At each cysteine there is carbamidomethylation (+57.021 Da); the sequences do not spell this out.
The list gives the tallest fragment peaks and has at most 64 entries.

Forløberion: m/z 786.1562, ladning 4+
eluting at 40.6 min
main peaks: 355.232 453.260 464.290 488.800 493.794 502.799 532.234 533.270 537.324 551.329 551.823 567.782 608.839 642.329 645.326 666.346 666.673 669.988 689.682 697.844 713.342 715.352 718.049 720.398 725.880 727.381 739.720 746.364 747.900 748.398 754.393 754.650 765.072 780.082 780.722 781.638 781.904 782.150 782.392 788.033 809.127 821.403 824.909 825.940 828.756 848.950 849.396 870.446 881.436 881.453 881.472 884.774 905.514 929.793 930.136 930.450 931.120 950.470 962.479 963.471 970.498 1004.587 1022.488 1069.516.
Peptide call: AGLLHDIGKVPDTESDLPHALLGMQWAEK
Confidence in the match: 90%
Modified residues: none; Theoretical neutral mass: 3140.5965 Da; Error: -0.2 ppm; Bonds covered: 13 of 28; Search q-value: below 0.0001; Neutral mass: 3140.596 Da; Order not shown by the fragments: A1-L4, H5-I7, G8-K9, T13-D16, H19-A20, G23-Q25, W26-K29
Peaks accounted for:
355.232: b4
453.260: b9++
493.794: b10-H2O++
502.799: b10++
533.270: y4
551.329: b11++
608.839: b12++
642.329: y11++
689.682: b20+++
713.342: y19+++
720.398: b7
727.381: b21+++
746.364: y20+++
765.072: b22+++
781.904: prec-NH3++++
782.150: prec-NH3++++ iso1
824.909: b16++
849.396: y7
870.446: b25+++
881.453: b17++
905.514: b9
929.793: y25+++
930.136: y25+++ iso1
962.479: y8
963.471: y17++
1004.587: b10
1069.516: y19++

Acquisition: Species of origin: Flavobacterium sp. F52. Proteolytic enzyme: trypsin. The instrument in this experiment was Orbitrap Fusion.